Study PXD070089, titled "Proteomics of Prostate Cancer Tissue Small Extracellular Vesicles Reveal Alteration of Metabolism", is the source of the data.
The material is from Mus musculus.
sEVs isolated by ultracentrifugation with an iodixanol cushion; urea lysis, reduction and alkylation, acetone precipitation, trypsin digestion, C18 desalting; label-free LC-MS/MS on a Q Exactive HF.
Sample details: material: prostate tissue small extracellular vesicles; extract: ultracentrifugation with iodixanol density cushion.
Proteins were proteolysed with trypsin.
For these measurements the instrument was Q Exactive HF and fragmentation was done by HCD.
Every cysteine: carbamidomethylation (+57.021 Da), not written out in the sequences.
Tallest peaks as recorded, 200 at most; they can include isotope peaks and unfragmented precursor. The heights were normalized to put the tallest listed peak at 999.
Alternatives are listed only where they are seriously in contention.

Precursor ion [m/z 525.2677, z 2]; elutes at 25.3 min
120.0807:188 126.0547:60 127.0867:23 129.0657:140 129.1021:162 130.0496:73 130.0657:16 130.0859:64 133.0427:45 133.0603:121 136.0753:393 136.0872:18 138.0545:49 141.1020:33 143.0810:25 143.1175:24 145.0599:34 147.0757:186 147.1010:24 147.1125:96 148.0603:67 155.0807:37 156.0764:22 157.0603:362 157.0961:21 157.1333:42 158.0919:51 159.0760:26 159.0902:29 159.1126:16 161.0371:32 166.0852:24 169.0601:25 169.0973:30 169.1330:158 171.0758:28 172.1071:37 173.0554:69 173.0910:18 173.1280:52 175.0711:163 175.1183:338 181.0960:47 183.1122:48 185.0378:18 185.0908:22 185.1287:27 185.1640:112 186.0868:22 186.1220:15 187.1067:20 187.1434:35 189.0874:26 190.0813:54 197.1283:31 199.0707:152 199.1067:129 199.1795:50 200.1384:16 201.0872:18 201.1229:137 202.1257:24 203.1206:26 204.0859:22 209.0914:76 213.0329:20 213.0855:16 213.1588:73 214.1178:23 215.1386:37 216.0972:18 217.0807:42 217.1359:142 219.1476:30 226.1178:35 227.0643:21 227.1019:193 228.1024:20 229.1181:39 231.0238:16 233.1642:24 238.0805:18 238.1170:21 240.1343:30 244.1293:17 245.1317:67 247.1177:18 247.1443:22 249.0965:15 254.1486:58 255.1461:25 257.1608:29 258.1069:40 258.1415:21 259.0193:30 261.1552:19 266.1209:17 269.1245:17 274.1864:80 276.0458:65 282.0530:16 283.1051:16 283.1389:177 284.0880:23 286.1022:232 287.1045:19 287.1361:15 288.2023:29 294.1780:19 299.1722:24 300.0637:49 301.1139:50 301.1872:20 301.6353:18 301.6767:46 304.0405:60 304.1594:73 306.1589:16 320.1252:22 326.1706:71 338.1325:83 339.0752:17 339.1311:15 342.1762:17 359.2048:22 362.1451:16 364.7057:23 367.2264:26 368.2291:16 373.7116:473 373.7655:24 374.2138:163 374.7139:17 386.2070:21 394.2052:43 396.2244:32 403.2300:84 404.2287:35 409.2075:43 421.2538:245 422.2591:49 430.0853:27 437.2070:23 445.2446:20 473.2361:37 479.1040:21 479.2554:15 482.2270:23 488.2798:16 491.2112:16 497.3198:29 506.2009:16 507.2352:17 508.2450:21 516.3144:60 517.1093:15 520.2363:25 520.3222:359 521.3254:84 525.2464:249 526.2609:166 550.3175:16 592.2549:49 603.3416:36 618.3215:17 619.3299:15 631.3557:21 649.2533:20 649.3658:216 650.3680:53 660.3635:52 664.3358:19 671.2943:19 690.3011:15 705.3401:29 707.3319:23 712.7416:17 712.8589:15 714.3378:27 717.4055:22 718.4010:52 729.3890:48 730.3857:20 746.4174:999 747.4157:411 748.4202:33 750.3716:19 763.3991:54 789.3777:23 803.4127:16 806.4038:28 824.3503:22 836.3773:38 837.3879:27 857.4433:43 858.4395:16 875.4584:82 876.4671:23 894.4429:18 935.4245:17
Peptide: SSEPEVFVR
Conf.: firm, 99%
Modifications: none | Elemental formula: C46H72N12O16 | Mass error: +1.8 ppm | Backbone bonds with an ion: 7 of 8 | Protein: Seminal vesicle secretory protein 4 (Svs4, P18419) | Position in protein: 50-58 | Precursor neutral mass: 1048.521 Da
Interpreted peaks: 175.1183 (y_1), 274.1864 (y_2), 421.2538 (y_3), 520.3222 (y_4), 649.3658 (y_5), 746.4174 (y_6), 373.7116 (y_6^2), 875.4584 (y_7), 175.0711 (b_2), 158.0919 (y_1-NH3), 257.1608 (y_2-NH3), 631.3557 (y_5-H2O), 729.3890 (y_6-NH3), 364.7057 (y_6-H2O^2), 857.4433 (y_7-H2O), 473.2361 (y_8-NH3^2), 157.0603 (b_2-H2O), 286.1022 (b_3-H2O), 147.0757 (a_2), 189.0874 (int(SE-CO)), 199.0707 (int(SE-H2O)), 199.1067 (int(EP-CO)), 201.1229 (int(EV-CO)), 209.0914 (int(EP-H2O)), 217.0807 (int(SE)), 219.1476 (int(VF-CO)), 227.1019 (int(EP)), 229.1181 (int(EV)), 247.1443 (int(VF)), 326.1706 (int(PEV)), 120.0807 (immonium F), 202.1257 (int(EV-CO) 13C), 287.1045 (b_3-H2O 13C), 374.2138 (y_6^2 13C), 374.7139 (y_6^2 13C2), 422.2591 (y_3 13C), 521.3254 (y_4 13C), 650.3680 (y_5 13C), 730.3857 (y_6-NH3 13C), 747.4157 (y_6 13C), 748.4202 (y_6 13C2), 858.4395 (y_7-H2O 13C), 876.4671 (y_7 13C)